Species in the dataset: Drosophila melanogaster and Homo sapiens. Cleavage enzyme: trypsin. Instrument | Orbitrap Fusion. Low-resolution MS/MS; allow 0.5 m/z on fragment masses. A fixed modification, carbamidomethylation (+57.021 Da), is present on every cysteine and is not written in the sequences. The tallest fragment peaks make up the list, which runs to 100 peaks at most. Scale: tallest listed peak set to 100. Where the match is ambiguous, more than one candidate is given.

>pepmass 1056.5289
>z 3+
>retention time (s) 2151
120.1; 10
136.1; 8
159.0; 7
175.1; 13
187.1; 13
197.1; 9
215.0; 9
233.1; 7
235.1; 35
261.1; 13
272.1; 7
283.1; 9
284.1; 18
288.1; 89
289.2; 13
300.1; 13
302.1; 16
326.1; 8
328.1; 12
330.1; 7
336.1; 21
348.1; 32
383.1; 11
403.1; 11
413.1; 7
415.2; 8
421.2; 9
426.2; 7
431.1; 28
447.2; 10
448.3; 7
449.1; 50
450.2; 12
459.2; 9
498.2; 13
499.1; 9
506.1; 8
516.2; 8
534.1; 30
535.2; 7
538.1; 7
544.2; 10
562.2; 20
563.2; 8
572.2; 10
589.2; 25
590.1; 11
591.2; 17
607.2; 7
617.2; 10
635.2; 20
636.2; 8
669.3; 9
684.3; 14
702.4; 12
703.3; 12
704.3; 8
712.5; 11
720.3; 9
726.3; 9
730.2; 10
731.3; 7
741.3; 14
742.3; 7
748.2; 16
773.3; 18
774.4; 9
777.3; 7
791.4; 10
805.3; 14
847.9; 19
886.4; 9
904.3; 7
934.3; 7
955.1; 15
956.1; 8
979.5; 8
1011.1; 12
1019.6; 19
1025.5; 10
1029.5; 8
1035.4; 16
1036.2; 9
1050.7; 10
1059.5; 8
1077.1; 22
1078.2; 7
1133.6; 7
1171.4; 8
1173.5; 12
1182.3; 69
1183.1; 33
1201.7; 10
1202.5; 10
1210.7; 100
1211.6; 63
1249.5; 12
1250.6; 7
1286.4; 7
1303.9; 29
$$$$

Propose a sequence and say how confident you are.
ITSM[Oxidation]LWGPLDETIITGHDNGNIAIWDIR, very high

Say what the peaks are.
175.1 -> y1 | 288.1 -> y2 | 403.1 -> y3 | 589.2 -> y4 | 702.4 -> y5 | 773.3 -> y6 | 886.4 -> y7 | 1171.4 -> y10 | 791.4 -> y14(2+) | 847.9 -> y15(2+) | 904.3 -> y16(2+) | 955.1 -> y17(2+) | 1019.6 -> y18(2+) | 1077.1 -> y19(2+) | 1133.6 -> y20(2+) | 1182.3 -> y21(2+) | 1210.7 -> y22(2+) | 1303.9 -> y23(2+) | 215.0 -> b2 | 302.1 -> b3 | 449.1 -> b4 | 562.2 -> b5 | 748.2 -> b6 | 805.3 -> b7 | 572.2 -> y4-NH3 | 431.1 -> b4-H2O | 544.2 -> b5-H2O | 187.1 -> a2 | 421.2 -> a4 | 720.3 -> a6 | 777.3 -> a7 | 712.5 -> y12(2+) or y19-H2O(3+) | 1050.7 -> p-H2O(3+) | 159.0 -> imm(W) | 450.2 -> b4+i | 563.2 -> b5+i | 590.1 -> y4+i | 774.4 -> y6+i

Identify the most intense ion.
Identity of m/z 1210.7: y22(2+) - the last 22 residues (GPLDETIITGHDNGNIAIWDIR), charge 2+.

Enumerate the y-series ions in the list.
y1, y2, y3, y4, y5, y6, y7, y10, y14, y15, y16, y17, y18, y19, y20, y21, y22 and y23.

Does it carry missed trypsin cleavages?
Count: 0.

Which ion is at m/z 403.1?
The ion observed at m/z 403.1 is y3. It represents the last 3 residues (DIR), charge 1+.